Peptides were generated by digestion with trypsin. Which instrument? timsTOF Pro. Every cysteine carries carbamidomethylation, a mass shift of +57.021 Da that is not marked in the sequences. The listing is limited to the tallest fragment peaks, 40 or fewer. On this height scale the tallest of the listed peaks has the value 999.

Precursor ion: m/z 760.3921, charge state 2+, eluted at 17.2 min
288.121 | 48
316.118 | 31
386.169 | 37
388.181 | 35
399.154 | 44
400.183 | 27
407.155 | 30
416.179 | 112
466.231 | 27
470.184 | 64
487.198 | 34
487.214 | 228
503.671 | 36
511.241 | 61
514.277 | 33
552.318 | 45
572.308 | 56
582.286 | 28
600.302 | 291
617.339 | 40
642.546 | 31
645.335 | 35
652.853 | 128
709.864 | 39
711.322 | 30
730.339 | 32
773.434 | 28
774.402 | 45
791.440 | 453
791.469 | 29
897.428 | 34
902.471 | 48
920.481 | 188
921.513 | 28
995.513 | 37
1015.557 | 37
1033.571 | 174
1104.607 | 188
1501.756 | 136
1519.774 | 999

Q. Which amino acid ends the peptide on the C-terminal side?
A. K, that is, lysine.

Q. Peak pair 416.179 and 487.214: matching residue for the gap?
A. A difference of 71.035 is observed; it matches alanine (A), residue mass 71.037.

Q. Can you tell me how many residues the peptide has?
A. The peptide is 14 residues long.

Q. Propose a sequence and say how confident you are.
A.
1) TDAQALEPAANYKK (firm)

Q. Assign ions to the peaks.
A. parent = 1519.774, y7 = 791.440, b6 = 600.302, b5 = 487.214, y8 = 920.481, y10 = 1104.607, y9 = 1033.571, b4 = 416.179, b5-17 = 470.184, a6 = 572.308, b3 = 288.121, y8-18 = 902.471, y4 = 552.318, y7-17 = 774.402, b4-17 = 399.154, y13^2 = 709.864, y9-18 = 1015.557, int DAQA = 386.169, a4 = 388.181, int PAANYK = 645.335, b9 = 897.428, b7-18 = 711.322, b6-18 = 582.286

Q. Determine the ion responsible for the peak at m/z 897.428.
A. m/z 897.428 is assigned as b9, that is, the first 9 residues (TDAQALEPA), charge 1+.